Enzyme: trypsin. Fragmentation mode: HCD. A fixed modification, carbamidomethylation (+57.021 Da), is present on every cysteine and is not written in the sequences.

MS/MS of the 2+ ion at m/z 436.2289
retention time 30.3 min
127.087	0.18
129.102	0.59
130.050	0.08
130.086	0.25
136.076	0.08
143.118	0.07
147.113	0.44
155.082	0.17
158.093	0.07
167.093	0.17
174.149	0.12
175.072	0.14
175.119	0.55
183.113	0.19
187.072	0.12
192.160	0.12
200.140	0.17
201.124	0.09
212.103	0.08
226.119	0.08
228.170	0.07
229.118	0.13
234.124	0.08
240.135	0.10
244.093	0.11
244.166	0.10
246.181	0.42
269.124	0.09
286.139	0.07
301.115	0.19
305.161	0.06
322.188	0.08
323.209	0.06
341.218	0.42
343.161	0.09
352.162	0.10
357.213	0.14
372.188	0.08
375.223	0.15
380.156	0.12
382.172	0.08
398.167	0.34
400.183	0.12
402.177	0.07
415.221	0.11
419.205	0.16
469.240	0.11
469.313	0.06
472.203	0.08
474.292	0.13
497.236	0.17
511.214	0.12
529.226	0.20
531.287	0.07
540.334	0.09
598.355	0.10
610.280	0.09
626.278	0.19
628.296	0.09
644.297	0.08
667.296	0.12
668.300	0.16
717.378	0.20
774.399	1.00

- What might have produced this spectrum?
  1. PGGGQ(+0.98)VEVK (confidence 99%)

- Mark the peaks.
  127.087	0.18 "a2"
129.102	0.59 "y1-18"
130.050	0.08 "unassigned"
130.086	0.25 "y1-17"
136.076	0.08 "unassigned"
143.118	0.07 "unassigned"
147.113	0.44 "y1"
155.082	0.17 "b2"
158.093	0.07 "unassigned"
167.093	0.17 "unassigned"
174.149	0.12 "unassigned"
175.072	0.14 "unassigned"
175.119	0.55 "unassigned"
183.113	0.19 "unassigned"
187.072	0.12 "unassigned"
192.160	0.12 "unassigned"
200.140	0.17 "unassigned"
201.124	0.09 "unassigned"
212.103	0.08 "b3"
226.119	0.08 "unassigned"
228.170	0.07 "y2-18"
229.118	0.13 "unassigned"
234.124	0.08 "unassigned"
240.135	0.10 "unassigned"
244.093	0.11 "GGQ(+0.98) internal"
244.166	0.10 "unassigned"
246.181	0.42 "y2"
269.124	0.09 "b4"
286.139	0.07 "GQ(+0.98)V internal"
301.115	0.19 "GGGQ(+0.98) internal"
305.161	0.06 "unassigned"
322.188	0.08 "unassigned"
323.209	0.06 "unassigned"
341.218	0.42 "unassigned"
343.161	0.09 "GGQ(+0.98)V internal"
352.162	0.10 "unassigned"
357.213	0.14 "y3-18"
372.188	0.08 "unassigned"
375.223	0.15 "y3"
380.156	0.12 "b5-18"
382.172	0.08 "unassigned"
398.167	0.34 "b5"
400.183	0.12 "unassigned"
402.177	0.07 "unassigned"
415.221	0.11 "unassigned"
419.205	0.16 "unassigned"
469.240	0.11 "a6"
469.313	0.06 "unassigned"
472.203	0.08 "unassigned"
474.292	0.13 "y4"
497.236	0.17 "b6"
511.214	0.12 "unassigned"
529.226	0.20 "unassigned"
531.287	0.07 "unassigned"
540.334	0.09 "unassigned"
598.355	0.10 "unassigned"
610.280	0.09 "unassigned"
626.278	0.19 "b7"
628.296	0.09 "unassigned"
644.297	0.08 "unassigned"
667.296	0.12 "unassigned"
668.300	0.16 "unassigned"
717.378	0.20 "y7"
774.399	1.00 "y8"

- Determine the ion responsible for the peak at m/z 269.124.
  Ion: b4. m/z: 269.124. Corresponds to the first 4 residues (PGGG), charge 1+.

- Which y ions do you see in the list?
  y1, y2, y3, y4, y7 and y8.

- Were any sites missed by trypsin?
  No missed sites.

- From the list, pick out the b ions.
  b2, b3, b4, b5, b6 and b7.